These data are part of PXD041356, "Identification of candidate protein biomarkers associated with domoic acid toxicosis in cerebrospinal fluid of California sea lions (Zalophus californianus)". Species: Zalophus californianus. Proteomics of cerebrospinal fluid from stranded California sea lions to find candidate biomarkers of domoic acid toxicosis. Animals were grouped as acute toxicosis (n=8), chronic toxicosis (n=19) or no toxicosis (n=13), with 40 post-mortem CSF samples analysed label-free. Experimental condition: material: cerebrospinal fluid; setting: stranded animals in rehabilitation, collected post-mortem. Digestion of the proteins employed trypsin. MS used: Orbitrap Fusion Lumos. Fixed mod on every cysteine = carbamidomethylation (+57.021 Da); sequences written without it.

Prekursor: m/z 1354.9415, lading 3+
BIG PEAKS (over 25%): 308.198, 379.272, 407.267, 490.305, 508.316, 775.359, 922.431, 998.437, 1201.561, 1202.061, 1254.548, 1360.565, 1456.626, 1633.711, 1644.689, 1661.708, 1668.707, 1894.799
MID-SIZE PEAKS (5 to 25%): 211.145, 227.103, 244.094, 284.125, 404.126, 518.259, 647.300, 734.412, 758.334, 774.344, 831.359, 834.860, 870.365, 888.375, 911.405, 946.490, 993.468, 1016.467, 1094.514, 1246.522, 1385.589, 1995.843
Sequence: NECFLSHKDDNPGFPPLVTPEPDAMCTAFQENEQK
Match probability: 99%
Molecular formula: C175H260N46O60S3 | Protein match: Albumin (ALB, A0A6J2DJK1) | Location: 123-157 | Neutral mass: 4061.803 Da | Residues whose order the peaks leave open: N1-E2, F4-H7, P12-F14, P15-V18, P20-E21, P22-D23, N32-K35
Marked peaks: y4 at 518.26, y5 at 647.30, y6 at 775.36, y7 at 922.43, y8 at 993.47, y9 at 1094.51, y10 at 1254.55, y11 at 1385.59, y12 at 1456.63, y14 at 1668.71, y14^2+ at 834.86, y16 at 1894.80, y17 at 1995.84, y17^2+ at 998.44, y21^2+ at 1201.56, b2 at 244.09, b3 at 404.13, b7 at 888.38, b8 at 1016.47, b10 at 1246.52, b11 at 1360.57, b14 at 1661.71, b14^2+ at 831.36, y6-17 at 758.33, b7-18 at 870.37, b14-17 at 1644.69, a14 at 1633.71, int(PL) at 211.15, int(PE) at 227.10, int(PDA) at 284.13, int(PPL) at 308.20, int(PPLV) at 407.27, int(PPLVT) at 508.32, y21^2+ M+1 at 1202.06